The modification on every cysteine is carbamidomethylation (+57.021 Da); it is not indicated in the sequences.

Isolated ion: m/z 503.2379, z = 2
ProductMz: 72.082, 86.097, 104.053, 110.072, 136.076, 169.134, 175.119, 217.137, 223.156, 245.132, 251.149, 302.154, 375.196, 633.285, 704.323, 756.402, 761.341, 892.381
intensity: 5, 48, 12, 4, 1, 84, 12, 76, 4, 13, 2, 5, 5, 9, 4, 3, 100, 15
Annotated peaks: 175.12 y1, 375.20 y3, 633.29 y5, 704.32 y6, 761.34 y7, 892.38 y8, 245.13 b2, 302.15 b3, 217.14 a2, 86.10 imm L/I, 104.05 imm M
Hits:
1. LMGAEEAER | firm
Monoisotopic mass: 1004.4597 Da
Backbone bonds with an ion: 6 of 8
Taxon: Pseudomonas putida
Observed mass: 1004.461 Da
Order not fixed by the main ion series: A7-E8

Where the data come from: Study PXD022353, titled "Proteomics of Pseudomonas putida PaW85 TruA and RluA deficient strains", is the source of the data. Organism(s): Pseudomonas putida KT2440. Recorded for this sample: strain: PaW85 (KT2440 isogenic); material: whole cells; genotype: rluA deletion; medium: M9 glucose + casamino acids; time: mid-log phase. Enzyme used for proteolysis: trypsin. Acquisition instrument: LTQ Orbitrap XL.